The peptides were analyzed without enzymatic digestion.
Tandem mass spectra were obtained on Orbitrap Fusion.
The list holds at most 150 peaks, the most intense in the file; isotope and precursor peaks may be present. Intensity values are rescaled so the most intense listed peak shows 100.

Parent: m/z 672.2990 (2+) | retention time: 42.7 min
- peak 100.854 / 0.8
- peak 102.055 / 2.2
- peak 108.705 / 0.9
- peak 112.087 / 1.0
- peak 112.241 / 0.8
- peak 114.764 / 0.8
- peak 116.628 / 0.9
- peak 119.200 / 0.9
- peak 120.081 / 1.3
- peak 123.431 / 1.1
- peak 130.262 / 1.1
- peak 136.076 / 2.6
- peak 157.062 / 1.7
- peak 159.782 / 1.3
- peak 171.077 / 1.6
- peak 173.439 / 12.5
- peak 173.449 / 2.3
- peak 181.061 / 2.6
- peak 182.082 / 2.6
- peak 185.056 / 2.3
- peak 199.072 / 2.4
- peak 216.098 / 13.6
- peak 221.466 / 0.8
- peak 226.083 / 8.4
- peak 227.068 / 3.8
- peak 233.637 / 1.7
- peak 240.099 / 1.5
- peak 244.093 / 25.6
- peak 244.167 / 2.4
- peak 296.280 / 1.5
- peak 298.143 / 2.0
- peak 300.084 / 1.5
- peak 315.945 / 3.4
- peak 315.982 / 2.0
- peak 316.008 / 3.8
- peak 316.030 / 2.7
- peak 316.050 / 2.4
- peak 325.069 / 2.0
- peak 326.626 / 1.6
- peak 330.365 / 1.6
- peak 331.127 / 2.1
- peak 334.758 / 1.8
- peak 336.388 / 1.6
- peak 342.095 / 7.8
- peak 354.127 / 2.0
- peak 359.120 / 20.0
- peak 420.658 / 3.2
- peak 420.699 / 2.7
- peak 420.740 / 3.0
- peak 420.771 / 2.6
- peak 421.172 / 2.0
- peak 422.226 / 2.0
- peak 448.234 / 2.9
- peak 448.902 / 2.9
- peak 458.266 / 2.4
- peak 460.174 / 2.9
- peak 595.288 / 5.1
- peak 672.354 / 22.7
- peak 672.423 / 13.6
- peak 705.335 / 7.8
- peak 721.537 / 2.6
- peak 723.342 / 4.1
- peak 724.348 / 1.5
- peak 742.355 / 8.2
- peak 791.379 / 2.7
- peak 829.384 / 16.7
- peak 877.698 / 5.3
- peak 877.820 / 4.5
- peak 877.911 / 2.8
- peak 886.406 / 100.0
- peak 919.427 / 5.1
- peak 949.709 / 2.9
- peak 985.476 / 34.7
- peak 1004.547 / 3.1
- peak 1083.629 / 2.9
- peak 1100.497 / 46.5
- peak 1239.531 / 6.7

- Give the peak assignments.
  102.055 imm E | 112.087 imm R-17 | 120.081 imm F | 136.076 imm Y | 182.082 y1 | 216.098 a2 | 226.083 b2-18 | 227.068 b2-17 | 244.093 b2 | 331.127 a3 | 342.095 b3-17 | 359.120 b3 | 421.172 y3-18 | 448.234 int. GSFR | 595.288 y4 | 742.355 y5 | 829.384 y6 | 886.406 y7 | 985.476 y8 | 1100.497 y9

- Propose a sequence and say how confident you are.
  NEDVGSFRQEY, probability 99%

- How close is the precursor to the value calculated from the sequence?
  The expected m/z is 672.2968, making the error +3.3 ppm.

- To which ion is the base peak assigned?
  m/z 886.406 is identified as y7, representing the last 7 residues (GSFRQEY), charge 1+.

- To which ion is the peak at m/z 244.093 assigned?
  That's b2 at m/z 244.093, in other words the first 2 residues (NE), charge 1+.